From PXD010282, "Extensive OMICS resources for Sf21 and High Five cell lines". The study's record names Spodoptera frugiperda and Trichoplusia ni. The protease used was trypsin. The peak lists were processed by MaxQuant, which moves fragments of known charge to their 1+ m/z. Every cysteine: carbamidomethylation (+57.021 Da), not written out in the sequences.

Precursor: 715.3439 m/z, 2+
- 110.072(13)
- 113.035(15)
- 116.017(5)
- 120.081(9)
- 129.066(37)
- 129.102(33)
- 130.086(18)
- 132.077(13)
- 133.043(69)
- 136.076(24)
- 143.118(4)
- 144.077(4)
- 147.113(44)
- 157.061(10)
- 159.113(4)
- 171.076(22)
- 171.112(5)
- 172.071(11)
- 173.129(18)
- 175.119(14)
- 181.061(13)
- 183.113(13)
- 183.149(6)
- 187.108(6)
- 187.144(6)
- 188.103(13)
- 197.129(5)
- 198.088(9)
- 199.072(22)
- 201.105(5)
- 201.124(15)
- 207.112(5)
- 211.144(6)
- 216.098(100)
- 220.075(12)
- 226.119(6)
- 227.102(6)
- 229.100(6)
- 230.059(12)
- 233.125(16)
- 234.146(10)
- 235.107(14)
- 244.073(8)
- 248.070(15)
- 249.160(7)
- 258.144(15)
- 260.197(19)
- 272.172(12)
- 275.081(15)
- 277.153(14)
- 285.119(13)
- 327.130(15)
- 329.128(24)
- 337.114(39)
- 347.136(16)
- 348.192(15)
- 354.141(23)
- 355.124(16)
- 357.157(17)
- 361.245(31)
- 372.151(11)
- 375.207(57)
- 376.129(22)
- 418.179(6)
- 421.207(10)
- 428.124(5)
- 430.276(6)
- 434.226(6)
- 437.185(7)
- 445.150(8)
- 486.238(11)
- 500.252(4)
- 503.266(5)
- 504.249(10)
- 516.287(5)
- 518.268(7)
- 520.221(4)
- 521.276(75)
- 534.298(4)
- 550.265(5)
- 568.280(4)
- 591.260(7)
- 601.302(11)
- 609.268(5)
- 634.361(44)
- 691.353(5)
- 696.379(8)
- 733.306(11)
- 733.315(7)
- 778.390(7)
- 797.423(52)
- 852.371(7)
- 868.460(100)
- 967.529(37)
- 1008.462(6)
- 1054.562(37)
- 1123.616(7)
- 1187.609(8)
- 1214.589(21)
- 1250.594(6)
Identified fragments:
147.11	y1 +K
260.20	y2 +L
361.25	y3 +T
521.28	y4 +C
634.36	y5 +I
797.42	y6 +Y
868.46	y7 +A
967.53	y8 +V
1054.56	y9 +S
1214.59	y10 +C
216.10	b2 +TN
376.13	b3 +C
129.10	y1-H2O
130.09	y1-NH3
503.27	y4-H2O
504.25	y4-NH3
198.09	b2-H2O
199.07	b2-NH3
445.15	b4-H2O
188.10	a2
143.12	int(VA-CO)
159.11	int(SV-CO)
171.11	int(VA)
187.11	int(SV)
207.11	int(AY-CO)
220.08	int(CS-CO)
230.06	int(CS-H2O)
235.11	int(AY)
248.07	int(CS)
249.16	int(YI-CO)
258.14	int(SVA)
275.08	int(NC)
277.15	int(YI)
329.13	int(CSV-H2O)
347.14	int(CSV)
348.19	int(AYI)
418.18	int(CSVA)
421.21	int(SVAY)
437.19	int(YIC)
133.04	imm(C(cam))
136.08	imm(Y)
Peptide call: TNCSVAYICTLK - 0.99
Modified residues: only the fixed ones
Monoisotopic mass: 1428.6741 Da
Matched intensity: 61%
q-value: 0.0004
Order not shown by the fragments: T1-N2